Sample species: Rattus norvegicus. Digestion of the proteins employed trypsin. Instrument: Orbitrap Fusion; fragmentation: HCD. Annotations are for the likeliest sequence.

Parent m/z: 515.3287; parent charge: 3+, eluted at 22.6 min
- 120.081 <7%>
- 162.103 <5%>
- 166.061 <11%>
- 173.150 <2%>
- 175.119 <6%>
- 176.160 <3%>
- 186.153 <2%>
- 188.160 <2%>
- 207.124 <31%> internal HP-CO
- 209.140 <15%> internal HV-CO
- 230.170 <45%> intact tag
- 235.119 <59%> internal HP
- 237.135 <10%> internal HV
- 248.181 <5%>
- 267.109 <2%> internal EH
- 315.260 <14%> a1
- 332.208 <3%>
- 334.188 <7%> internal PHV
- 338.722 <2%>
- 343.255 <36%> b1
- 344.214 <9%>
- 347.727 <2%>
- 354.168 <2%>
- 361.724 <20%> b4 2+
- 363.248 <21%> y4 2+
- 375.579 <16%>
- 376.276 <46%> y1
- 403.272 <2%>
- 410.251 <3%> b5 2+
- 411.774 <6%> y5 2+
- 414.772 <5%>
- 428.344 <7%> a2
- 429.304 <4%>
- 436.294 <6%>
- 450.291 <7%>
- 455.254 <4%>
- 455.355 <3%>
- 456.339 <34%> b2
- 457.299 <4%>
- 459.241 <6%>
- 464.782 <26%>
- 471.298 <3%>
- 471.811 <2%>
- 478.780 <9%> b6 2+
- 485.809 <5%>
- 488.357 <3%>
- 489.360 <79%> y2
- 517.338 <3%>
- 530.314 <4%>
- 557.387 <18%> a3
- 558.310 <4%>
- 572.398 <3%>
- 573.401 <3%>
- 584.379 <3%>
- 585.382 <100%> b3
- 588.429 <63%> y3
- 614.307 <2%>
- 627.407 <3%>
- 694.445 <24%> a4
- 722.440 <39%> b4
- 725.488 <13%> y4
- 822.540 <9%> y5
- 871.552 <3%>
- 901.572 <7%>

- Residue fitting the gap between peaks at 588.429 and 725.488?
  They sit 137.059 apart, and that matches histidine (H) (residue mass 137.059).

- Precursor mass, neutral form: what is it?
  Evaluating 3 × (m/z − 1.00728) gives 1542.964 Da.

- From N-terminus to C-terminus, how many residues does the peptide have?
  9 residues long.

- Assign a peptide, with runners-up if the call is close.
  * (+229.16)-LIEHPHVLK(+229.16) - 99%

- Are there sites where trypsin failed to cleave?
  No missed sites.

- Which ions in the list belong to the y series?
  y1, y2, y3, y4 and y5.